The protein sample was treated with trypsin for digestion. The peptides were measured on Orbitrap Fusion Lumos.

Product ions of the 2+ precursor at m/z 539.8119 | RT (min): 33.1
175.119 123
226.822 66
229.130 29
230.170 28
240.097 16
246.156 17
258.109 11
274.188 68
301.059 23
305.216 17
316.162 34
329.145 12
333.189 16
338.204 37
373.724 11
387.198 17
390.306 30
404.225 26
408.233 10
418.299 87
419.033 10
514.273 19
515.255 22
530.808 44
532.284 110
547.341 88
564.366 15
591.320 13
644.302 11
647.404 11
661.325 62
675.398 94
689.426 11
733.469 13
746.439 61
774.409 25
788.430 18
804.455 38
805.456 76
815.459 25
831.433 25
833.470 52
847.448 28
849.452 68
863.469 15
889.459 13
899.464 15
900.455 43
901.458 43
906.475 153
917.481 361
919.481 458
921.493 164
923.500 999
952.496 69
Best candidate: [+304.2071]-IEQASAR
Confidence in the match: 99%
Molecular formula: C39[13C]7H80N12[15N]2O15
Calculated monoisotopic mass: 1077.6103 Da
Precursor mass error: -1.0 ppm
Intensity explained: 25%
Backbone bonds with an ion: 6 of 6
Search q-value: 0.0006
Neutral mass: 1077.609 Da
Residues the ladder does not order: none
Ion assignments:
y1	175.12
y5	532.28
b3	675.40
b2	547.34
b1	418.30
y6	661.33
b4	746.44
b5	833.47
prec-H2O²⁺	530.81
y3-NH3	316.16
a1	390.31
y2-NH3	229.13
y4	404.23
b5-H2O	815.46
y5-NH3	515.26
y5-H2O	514.27
y2	246.16
tag ion	305.22
y4-NH3	387.20
y3	333.19
internal EQA	329.15
y6-NH3	644.30
a3	647.40